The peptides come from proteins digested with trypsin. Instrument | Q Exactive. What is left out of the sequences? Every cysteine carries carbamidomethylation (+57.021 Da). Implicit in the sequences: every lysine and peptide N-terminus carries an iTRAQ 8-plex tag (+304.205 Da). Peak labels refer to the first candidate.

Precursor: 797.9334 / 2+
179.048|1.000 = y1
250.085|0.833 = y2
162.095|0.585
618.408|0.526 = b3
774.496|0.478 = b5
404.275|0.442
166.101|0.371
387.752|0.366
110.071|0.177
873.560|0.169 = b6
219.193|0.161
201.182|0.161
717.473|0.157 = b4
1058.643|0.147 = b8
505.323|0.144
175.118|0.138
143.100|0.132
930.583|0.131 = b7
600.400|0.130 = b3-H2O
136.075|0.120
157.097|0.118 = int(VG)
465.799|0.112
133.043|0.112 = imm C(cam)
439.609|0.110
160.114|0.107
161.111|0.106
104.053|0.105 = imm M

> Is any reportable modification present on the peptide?
No modification to report.

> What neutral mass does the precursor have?
Using (m/z − 1.00728) × 2, the mass is 1593.852 Da.

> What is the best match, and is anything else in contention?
{"ITVVGVGQVGMAC": "99%"}